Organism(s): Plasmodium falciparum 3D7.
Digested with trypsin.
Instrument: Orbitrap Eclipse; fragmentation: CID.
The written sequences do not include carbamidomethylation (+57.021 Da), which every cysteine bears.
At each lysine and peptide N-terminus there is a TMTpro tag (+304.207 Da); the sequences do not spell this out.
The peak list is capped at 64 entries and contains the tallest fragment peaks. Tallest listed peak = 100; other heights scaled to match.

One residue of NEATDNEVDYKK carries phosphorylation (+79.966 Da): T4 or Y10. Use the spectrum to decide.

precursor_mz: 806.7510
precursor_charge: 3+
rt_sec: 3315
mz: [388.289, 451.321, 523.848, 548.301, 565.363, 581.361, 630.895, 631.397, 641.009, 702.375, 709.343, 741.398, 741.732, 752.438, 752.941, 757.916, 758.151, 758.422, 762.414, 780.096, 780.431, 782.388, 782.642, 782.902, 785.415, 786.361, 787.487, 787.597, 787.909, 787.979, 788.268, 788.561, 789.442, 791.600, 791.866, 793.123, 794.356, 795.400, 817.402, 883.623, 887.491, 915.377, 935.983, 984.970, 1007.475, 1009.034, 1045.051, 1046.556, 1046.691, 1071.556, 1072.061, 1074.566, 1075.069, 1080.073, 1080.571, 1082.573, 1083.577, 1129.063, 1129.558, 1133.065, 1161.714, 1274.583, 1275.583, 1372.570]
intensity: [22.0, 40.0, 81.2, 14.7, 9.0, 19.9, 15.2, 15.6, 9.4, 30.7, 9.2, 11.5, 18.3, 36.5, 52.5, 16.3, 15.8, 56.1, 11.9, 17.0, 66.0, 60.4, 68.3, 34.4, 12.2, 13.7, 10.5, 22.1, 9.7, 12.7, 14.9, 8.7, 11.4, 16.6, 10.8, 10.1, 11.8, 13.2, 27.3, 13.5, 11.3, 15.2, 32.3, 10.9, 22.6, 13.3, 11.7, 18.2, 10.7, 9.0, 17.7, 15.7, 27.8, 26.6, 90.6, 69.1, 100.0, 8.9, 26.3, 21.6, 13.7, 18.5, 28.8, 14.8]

The site that agrees with y3^2+ at 523.848, y4^2+ at 581.361 and y7^2+ at 752.438 is T4 and not Y10. Modification site T4, peptide NEAT[+79.9663]DNEVDYKK.

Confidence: very strong, 99%
Fragment matches: 523.85 [y3^2+], 752.94 [y7^2+ iso1], 451.32 [y1], 752.44 [y7^2+], 935.98 [y10^2+], 702.38 [b4-H3PO4], 1275.58 [b9-H3PO4 iso1], 817.40 [b5-H3PO4], 581.36 [y4^2+], 1274.58 [b9-H3PO4], 631.40 [y5^2+ iso1], 915.38 [b5], 630.90 [y5^2+], 1372.57 [b9], 548.30 [b2], 1161.71 [y4], 883.62 [y2], 1046.69 [y3]